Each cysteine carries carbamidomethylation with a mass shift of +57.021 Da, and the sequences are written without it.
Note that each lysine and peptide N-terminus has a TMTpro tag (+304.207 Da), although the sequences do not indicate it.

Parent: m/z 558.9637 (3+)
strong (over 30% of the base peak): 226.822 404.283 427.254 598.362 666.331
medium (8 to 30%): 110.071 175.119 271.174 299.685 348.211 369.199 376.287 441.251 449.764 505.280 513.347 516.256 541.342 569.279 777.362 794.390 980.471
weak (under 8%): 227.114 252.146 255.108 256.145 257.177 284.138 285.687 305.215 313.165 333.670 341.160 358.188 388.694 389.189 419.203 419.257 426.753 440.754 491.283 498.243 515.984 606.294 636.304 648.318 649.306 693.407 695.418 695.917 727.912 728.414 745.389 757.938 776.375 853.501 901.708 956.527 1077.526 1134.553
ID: VHGPWQPAEGHR
Probability: 99%
Could also be: -
Theoretical neutral mass: 1673.8711 Da | Precursor mass error: -1.1 ppm | Explained intensity: 71% | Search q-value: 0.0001 | Order not shown by the fragments: G10-H11
Assigned peaks: imm. H 110.071, y(1) 175.119, internal-PW-CO 256.145, b(2)++ 271.174, internal-PW 284.138, b(3)++ 299.685, tag ion 305.215, y(6)++ 333.670, internal-GPW 341.160, b(4)++ 348.211, y(3) 369.199, a(1) 376.287, y(7)-H2O++ 388.694, y(7)-NH3++ 389.189, b(1) 404.283, b(5)++ 441.251, y(4) 498.243, b(6)++ 505.280, a(2) 513.347, b(2) 541.342, y(5) 569.279, b(3) 598.362, y(11)++ 636.304, y(6)-H2O 648.318, y(6)-NH3 649.306, y(6) 666.331, b(4) 695.418, y(7)-H2O 776.375, y(7)-NH3 777.362, y(7) 794.390, y(8) 980.471, y(9) 1077.526, y(10) 1134.553

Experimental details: Peptides were produced with trypsin as the protease. These spectra were measured on Orbitrap Fusion Lumos.